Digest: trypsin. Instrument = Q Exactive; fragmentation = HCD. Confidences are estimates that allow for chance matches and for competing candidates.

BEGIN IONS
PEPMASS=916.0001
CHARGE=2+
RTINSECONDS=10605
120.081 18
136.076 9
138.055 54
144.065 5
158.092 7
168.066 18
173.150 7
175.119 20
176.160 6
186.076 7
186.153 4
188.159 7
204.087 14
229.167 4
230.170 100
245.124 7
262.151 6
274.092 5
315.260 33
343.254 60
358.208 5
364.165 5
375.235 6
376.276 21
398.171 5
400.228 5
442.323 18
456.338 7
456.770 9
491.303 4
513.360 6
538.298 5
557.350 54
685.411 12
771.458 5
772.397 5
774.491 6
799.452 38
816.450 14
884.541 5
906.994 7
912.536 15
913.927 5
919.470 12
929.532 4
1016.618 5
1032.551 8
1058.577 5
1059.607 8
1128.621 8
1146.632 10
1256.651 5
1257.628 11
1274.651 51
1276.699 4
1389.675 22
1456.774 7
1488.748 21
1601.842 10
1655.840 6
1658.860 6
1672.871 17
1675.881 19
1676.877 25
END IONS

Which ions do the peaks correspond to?
175.119 (y1); 262.151 (y2); 375.235 (y3); 538.298 (y4); 772.397 (y6); 919.470 (y7); 1032.551 (y8); 1274.651 (y10); 1389.675 (y11); 1488.748 (y12); 343.254 (b1); 442.323 (b2); 557.350 (b3); 685.411 (b4); 799.452 (b5); 912.536 (b6); 1059.607 (b7); 1146.632 (b8); 1456.774 (b10); 158.092 (y1-NH3); 245.124 (y2-NH3); 358.208 (y3-NH3); 1256.651 (y10-H2O); 1257.628 (y10-NH3); 1128.621 (b8-H2O); 315.260 (a1); 771.458 (a5); 884.541 (a6); 906.994 (parent-H2O++); 398.171 (internal SFY); 120.081 (immonium F); 136.076 (immonium Y); 230.170 (tag ion)

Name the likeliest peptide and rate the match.
(tmt)-LVDQNIFSFYLSR
Reliability: almost certain
Also possible: nothing close
Likely interfering peptide: (tmt)-LLGMGDIEGLIDK(tmt) (2+), giving 376.276 (y1); 456.338 (b2); 491.303 (y2); 513.360 (b3); 774.491 (y5); 816.450 (b6); 929.532 (b7); 1016.618 (y7); 1058.577 (b8)